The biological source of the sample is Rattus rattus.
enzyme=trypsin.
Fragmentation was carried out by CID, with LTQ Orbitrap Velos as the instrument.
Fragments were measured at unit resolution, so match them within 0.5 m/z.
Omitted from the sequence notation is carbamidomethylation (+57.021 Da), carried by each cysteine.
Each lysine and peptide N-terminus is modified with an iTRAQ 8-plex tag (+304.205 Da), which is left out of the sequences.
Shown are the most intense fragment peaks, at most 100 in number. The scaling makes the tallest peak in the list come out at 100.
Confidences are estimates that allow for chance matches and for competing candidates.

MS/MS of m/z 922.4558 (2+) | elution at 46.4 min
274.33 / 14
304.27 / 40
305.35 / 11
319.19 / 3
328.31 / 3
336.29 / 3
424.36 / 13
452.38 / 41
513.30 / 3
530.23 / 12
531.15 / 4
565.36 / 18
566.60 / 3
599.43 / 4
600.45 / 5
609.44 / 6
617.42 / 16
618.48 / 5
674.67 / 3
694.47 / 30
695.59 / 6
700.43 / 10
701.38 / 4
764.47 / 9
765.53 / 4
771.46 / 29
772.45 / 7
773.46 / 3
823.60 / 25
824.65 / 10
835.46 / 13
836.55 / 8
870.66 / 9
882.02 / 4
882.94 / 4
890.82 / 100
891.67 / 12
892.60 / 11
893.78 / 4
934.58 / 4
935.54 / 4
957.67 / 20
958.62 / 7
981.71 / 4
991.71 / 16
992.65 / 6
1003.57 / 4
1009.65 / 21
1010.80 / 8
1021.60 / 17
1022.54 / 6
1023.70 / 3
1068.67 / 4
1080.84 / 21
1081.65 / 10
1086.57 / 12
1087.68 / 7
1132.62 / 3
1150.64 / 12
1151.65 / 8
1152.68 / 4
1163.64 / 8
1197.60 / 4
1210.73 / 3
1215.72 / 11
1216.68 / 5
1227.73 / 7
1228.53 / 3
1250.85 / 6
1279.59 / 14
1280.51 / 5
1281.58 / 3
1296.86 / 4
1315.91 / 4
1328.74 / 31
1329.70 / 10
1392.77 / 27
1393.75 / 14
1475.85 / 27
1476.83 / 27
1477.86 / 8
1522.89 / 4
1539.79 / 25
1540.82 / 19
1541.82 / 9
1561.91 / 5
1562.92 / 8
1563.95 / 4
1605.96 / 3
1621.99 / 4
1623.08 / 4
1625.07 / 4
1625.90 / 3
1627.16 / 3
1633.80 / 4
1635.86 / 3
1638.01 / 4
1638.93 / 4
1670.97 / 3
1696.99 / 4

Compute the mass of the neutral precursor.
Applying (m/z − 1.00728) × 2 yields 1842.897 Da.

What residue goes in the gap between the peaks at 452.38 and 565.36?
A difference of 112.98 is observed; it matches leucine or isoleucine (L/I), residue mass 113.08.

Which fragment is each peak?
{"304.27": "y2 +ER", "530.23": "y4 +PE", "617.42": "y5 +S", "764.47": "y6 +M[+15.9949]", "835.46": "y7 +A", "934.58": "y8 +V", "1021.60": "y9 +S", "1150.64": "y10 +E", "1279.59": "y11 +E", "1392.77": "y12 +L", "452.38": "b1 +F", "565.36": "b2 +L", "694.47": "b3 +E", "823.60": "b4 +E", "1009.65": "b6 +SV", "1227.73": "b8 +AM[+15.9949]", "513.30": "y4-NH3", "599.43": "y5-H2O", "600.45": "y5-NH3", "1003.57": "y9-H2O", "1132.62": "y10-H2O", "991.71": "b6-H2O", "1296.86": "b9-H2O", "1522.89": "b11-H2O", "424.36": "a1", "981.71": "a6", "531.15": "y4 isotope", "618.48": "y5 isotope", "695.59": "b3 isotope", "765.53": "y6 isotope", "824.65": "b4 isotope", "836.55": "y7 isotope", "992.65": "b6-H2O isotope", "1010.80": "b6 isotope", "1022.54": "y9 isotope", "1151.65": "y10 isotope", "1228.53": "b8 isotope", "1280.51": "y11 isotope"}

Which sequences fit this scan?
{"FLEESVAM[+15.9949]SPEER": "99%"}

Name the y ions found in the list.
y2, y4, y5, y6, y7, y8, y9, y10, y11 and y12.

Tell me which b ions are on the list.
b1, b2, b3, b4, b6 and b8.

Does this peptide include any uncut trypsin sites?
No site was missed.